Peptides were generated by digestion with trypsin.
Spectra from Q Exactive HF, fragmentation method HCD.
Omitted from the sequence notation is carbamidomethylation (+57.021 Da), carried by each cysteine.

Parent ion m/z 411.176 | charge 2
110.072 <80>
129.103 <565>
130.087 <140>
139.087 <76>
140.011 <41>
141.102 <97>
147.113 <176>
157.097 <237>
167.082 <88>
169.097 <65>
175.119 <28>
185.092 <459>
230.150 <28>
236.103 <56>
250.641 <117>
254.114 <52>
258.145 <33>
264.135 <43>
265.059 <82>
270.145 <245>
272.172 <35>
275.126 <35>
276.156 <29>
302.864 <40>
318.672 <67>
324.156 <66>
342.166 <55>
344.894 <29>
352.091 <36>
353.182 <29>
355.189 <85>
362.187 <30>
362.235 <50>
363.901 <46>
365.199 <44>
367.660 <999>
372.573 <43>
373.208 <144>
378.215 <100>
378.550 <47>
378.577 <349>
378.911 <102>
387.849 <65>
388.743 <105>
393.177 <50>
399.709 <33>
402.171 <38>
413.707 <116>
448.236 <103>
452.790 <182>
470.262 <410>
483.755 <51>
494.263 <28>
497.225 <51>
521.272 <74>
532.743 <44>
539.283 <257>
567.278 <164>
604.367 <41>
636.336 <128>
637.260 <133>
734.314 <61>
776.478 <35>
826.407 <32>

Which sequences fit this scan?
- SPS[Phospho]PPEK, probability 0.99

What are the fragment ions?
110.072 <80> unknown
129.103 <565> y1-H2O
130.087 <140> y1-NH3
139.087 <76> unknown
140.011 <41> unknown
141.102 <97> unknown
147.113 <176> y1
157.097 <237> a2
167.082 <88> b2-H2O
169.097 <65> unknown
175.119 <28> unknown
185.092 <459> b2
230.150 <28> unknown
236.103 <56> unknown
250.641 <117> unknown
254.114 <52> b3-H3PO4
258.145 <33> y2-H2O
264.135 <43> unknown
265.059 <82> internal-PS[Phospho]
270.145 <245> y5-H3PO4++
272.172 <35> unknown
275.126 <35> unknown
276.156 <29> y2
302.864 <40> unknown
318.672 <67> y6-H3PO4++
324.156 <66> internal-PPE
342.166 <55> unknown
344.894 <29> unknown
352.091 <36> b3
353.182 <29> unknown
355.189 <85> unknown
362.187 <30> parent-H3PO4++
362.235 <50> unknown
363.901 <46> unknown
365.199 <44> unknown
367.660 <999> y6++
372.573 <43> unknown
373.208 <144> y3
378.215 <100> unknown
378.550 <47> unknown
378.577 <349> unknown
378.911 <102> unknown
387.849 <65> unknown
388.743 <105> unknown
393.177 <50> unknown
399.709 <33> unknown
402.171 <38> parent-H2O++
413.707 <116> unknown
448.236 <103> unknown
452.790 <182> unknown
470.262 <410> y4
483.755 <51> unknown
494.263 <28> unknown
497.225 <51> unknown
521.272 <74> unknown
532.743 <44> unknown
539.283 <257> y5-H3PO4
567.278 <164> unknown
604.367 <41> unknown
636.336 <128> y6-H3PO4
637.260 <133> y5
734.314 <61> y6
776.478 <35> unknown
826.407 <32> unknown

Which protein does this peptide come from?
Potassium channel subfamily K member 4 (KCNK4, Q9NYG8), residues 319 to 325.

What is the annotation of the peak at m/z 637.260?
m/z 637.260 corresponds to y5, i.e. the last 5 residues (SPPEK), charge 1+.